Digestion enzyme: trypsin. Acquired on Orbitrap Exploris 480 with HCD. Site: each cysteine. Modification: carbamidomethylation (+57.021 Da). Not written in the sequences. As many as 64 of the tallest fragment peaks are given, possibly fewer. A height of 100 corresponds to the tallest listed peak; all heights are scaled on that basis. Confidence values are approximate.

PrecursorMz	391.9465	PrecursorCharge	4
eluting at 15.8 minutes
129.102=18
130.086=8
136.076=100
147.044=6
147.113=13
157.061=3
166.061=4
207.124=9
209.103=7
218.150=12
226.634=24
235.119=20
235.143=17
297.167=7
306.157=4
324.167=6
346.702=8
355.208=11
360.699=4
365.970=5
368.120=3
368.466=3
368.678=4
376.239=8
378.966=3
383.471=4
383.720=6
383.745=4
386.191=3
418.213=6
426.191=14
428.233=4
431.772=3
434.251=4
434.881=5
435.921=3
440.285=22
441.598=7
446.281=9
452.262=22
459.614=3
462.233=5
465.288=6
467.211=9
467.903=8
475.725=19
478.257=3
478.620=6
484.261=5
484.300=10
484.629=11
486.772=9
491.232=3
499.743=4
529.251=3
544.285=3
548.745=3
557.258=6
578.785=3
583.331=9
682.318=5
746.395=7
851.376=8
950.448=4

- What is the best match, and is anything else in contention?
  YVVRGGNHDDPHAK
Conf.: very high

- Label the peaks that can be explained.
  129.10 = y1-H2O; 130.09 = y1-NH3; 136.08 = Y immonium; 147.11 = y1; 207.12 = int(PH-CO); 209.10 = int(HA); 218.15 = y2; 226.63 = y4++; 235.12 = int(PH); 235.14 = a2; 306.16 = int(PHA); 355.21 = y3; 368.12 = int(HDD); 434.25 = y4-H2O; 434.88 = y12+++; 452.26 = y4; 467.21 = y8++; 467.90 = y13+++; 491.23 = b9-NH3++; 499.74 = b9++; 548.75 = b10-NH3++; 557.26 = b10++; 682.32 = y6; 746.40 = b7

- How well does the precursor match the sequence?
  m/z calculated: 391.9458. Resulting error: +1.7 ppm.

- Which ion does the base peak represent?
  Ion Y immonium is the peak at m/z 136.076: the immonium ion of tyrosine.